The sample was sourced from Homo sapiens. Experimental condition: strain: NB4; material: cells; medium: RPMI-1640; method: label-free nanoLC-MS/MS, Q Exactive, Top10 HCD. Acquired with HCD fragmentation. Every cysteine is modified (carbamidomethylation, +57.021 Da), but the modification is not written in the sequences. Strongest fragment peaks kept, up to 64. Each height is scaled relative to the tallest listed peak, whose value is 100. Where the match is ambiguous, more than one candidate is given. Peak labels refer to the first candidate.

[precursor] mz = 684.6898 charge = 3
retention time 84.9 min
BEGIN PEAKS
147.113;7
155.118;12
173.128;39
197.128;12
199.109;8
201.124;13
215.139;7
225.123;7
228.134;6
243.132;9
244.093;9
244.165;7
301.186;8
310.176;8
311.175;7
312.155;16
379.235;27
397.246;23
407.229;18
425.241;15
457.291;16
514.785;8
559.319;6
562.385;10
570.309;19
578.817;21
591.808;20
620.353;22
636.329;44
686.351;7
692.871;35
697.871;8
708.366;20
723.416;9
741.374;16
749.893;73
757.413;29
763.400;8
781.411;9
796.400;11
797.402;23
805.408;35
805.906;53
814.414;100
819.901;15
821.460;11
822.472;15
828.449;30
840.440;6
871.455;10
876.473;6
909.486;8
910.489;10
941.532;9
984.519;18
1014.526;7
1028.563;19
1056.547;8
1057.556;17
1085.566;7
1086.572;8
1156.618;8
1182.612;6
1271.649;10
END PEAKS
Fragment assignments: [(147.113, "y1"), (244.165, "y2"), (457.291, "y4"), (620.353, "y5"), (757.413, "y6"), (828.449, "y7"), (941.532, "y8"), (1028.563, "y9"), (514.785, "y9^2"), (1156.618, "y10"), (578.817, "y10^2"), (1271.649, "y11"), (636.329, "y11^2"), (692.871, "y12^2"), (749.893, "y13^2"), (814.414, "y14^2"), (225.123, "b2"), (312.155, "b3"), (425.241, "b4"), (781.411, "b7"), (741.374, "y13-NH3^2"), (805.408, "y14-H2O^2"), (805.906, "y14-NH3^2"), (407.229, "b4-H2O"), (763.400, "b7-H2O"), (197.128, "a2"), (397.246, "a4"), (173.128, "LS-CO internal"), (201.124, "LS internal"), (215.139, "IE-CO internal"), (228.134, "NL internal"), (243.132, "IE internal"), (244.093, "EN internal")]
Putative peptide: [Gln->pyro-Glu]-QLSIENLDQSLAHYGRPK (near certain)
Formula: C90H142N26O29
Error: +1.9 ppm
Cleavages seen: 15 of 17
Neutral mass: 2051.048 Da
Residues the ladder does not order: Q1-L2, G15-R16